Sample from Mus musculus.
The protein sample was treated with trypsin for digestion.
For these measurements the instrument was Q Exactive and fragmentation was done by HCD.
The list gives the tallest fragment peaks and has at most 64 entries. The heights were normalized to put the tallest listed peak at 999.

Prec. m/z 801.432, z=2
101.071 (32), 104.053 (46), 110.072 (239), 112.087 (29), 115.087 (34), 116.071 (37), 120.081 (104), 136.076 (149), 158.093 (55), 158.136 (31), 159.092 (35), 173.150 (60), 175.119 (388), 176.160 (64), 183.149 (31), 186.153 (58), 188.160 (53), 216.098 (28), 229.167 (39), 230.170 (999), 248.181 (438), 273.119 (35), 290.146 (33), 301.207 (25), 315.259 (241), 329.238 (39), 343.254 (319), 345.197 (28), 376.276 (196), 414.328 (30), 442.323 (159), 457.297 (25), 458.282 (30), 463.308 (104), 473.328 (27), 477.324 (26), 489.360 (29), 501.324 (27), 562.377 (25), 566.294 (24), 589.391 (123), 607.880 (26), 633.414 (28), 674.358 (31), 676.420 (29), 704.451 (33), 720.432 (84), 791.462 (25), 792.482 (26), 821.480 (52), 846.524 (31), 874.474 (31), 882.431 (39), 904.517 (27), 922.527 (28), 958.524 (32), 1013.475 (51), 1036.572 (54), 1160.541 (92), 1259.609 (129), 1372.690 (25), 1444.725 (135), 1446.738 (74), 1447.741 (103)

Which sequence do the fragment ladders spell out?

Precursor m/z 801.432, charge 2+, neutral mass 1600.849 Da.

y series, read from the C-terminus, starting from water plus a proton (19.018):
y1 175.119: +156.101 = R
y2 290.146: +115.027 = D
y4 566.294: +276.148 = a gap (could be L/I + Y, in either order)
y? 882.431: +316.137 = a gap (could be C(+57.02) + R, in either order)
y? 1013.475: +131.044 = M
y? 1160.541: +147.066 = F
y? 1259.609: +99.068 = V
Taking the last y ion from MH+ leaves 342.25 = L/I with the terminal +229.16

The b ions, taken from the N-terminus, build up from a proton (1.007):
b1 343.254: +342.247 = L/I with the terminal +229.16
b2 442.323: +99.069 = V
b3 589.391: +147.068 = F
b4 720.432: +131.041 = M
b5 821.480: +101.048 = T
b6 922.527: +101.047 = T
b7 1036.572: +114.045 = N

Partial sequence: [TMT6plex]-LVFMTTN[gap 276.148]DR. Any L could be I.

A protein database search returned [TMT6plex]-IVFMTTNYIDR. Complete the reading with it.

276.148 = YI (calculated 276.147)
Its calculated mass is 1600.849 Da, and the precursor gives 1600.849.

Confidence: secure, 99%
Ions assigned:
230.170: intact tag
175.119: y1
343.254: b1
315.259: a1
442.323: b2
136.076: immonium Y
1259.609: y10
589.391: b3
120.081: immonium F
1160.541: y9
720.432: b4
158.093: y1-NH3
1036.572: b7
821.480: b5
1013.475: y8
104.053: immonium M
882.431: y7
273.119: y2-NH3
290.146: y2
414.328: a2
112.087: immonium R-NH3
922.527: b6
904.517: b6-H2O
566.294: y4